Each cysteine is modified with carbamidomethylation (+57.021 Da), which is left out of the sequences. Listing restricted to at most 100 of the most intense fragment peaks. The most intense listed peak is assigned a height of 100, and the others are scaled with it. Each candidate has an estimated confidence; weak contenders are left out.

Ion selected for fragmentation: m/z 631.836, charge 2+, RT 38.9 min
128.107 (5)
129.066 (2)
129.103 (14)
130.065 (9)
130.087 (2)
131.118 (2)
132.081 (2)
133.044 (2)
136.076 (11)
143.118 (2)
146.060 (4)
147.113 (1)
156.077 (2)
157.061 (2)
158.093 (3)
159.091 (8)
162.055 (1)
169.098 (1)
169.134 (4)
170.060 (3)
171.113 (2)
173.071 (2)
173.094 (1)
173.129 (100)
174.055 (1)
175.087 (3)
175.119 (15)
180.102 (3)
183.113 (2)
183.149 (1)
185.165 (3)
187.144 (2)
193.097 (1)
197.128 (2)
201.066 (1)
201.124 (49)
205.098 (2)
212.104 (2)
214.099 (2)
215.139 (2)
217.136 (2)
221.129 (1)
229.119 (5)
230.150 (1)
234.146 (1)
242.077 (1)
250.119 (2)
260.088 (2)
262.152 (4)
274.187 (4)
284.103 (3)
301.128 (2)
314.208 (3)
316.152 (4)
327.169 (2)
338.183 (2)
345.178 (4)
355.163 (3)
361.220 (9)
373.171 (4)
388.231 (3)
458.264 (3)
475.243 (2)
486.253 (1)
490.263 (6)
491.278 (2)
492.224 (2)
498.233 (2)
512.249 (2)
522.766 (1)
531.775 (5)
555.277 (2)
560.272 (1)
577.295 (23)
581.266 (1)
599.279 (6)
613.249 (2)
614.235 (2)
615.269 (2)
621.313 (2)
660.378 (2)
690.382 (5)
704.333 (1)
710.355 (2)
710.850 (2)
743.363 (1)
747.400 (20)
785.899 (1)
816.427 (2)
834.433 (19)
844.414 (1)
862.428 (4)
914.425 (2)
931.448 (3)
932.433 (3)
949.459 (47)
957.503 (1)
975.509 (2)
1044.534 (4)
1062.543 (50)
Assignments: 262.15 y2, 361.22 y3, 490.26 y4, 577.30 y5, 690.38 y6, 747.40 y7, 834.43 y8, 949.46 y9, 1062.54 y10, 531.78 y10 2+, 201.12 b2, 314.21 b3, 560.27 y5-NH3, 816.43 y8-H2O, 931.45 y9-H2O, 932.43 y9-NH3, 1044.53 y10-H2O, 522.77 y10-H2O 2+, 183.11 b2-H2O, 555.28 b6-H2O, 173.13 a2, 143.12 internal GI-CO, 171.11 internal GI, 229.12 internal LD, 242.08 internal DSG-H2O, 260.09 internal DSG, 316.15 internal LDS, 345.18 internal SGIS, 373.17 internal LDSG
Best hit: TVLDSGISEVRS
Estimated confidence: 99%
Chemical formula: C52H91N15O21; Monoisotopic mass: 1261.6514 Da; Backbone bonds with an ion: 9 of 11; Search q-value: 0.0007; Protein: Alpha-crystallin A chain (CRYAA, P02489); Taxon: Homo sapiens; Cleavage: one end was not made by the enzyme

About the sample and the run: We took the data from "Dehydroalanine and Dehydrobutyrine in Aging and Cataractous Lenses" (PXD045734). The sample is from Homo sapiens. Experimental condition: material: lens fiber cells; extract: urea-insoluble fraction; lens region: outer nucleus. The proteins underwent trypsin digestion. Acquisition details: instrument Q Exactive, fragmentation HCD.